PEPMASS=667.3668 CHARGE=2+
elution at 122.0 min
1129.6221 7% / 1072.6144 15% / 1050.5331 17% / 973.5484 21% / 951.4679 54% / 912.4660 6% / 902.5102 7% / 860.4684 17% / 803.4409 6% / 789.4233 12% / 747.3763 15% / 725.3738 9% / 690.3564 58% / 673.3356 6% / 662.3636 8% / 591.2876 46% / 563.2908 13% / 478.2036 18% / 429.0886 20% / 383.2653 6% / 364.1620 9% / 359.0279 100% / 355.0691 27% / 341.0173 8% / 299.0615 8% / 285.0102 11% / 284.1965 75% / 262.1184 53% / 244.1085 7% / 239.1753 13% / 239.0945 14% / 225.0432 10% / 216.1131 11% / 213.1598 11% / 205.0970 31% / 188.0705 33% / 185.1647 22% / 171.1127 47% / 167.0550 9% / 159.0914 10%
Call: AVIVPEHNIVGW
Match probability: 99%
Elemental formula: C63H96N16O16; Explained intensity: 61%; Bond coverage: 8 of 11; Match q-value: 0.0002; From protein: Ferredoxin oxidoreductase alpha subunit (forA2, O67229); Organism: Aquifex aeolicus; Order not fixed by the main ion series: A1-V2, P5-E6, H7-N8
Assignments: 284.20 = b3; 690.36 = int. PEHNIV; 951.47 = y8; 262.12 = y2; 171.11 = b2; 591.29 = int. PEHNI; 205.10 = y1; 185.16 = int. VI-CO; 973.55 = b9; 478.20 = int. PEHN; 1050.53 = y9; 860.47 = b8; 1072.61 = b10; 213.16 = int. VI; 159.09 = imm W; 364.16 = int. PEH; 725.37 = y6; 244.11 = y2-H2O; 383.27 = b4

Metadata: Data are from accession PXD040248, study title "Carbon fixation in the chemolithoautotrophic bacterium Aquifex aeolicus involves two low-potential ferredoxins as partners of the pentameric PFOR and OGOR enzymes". Source species: Aquifex aeolicus. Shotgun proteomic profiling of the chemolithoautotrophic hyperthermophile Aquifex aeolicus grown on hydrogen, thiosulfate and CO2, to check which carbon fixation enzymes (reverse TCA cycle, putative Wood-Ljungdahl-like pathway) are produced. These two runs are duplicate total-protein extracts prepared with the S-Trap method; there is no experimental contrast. Experimental condition: strain: VF5; material: cells; medium: SME mineral medium with thiosulfate under H2/CO2; time: late exponential phase; extract: total protein extract (5% SDS), S-Trap digestion. Cleaved with trypsin. The mass spectrometer used was Q Exactive, with HCD as the fragmentation method.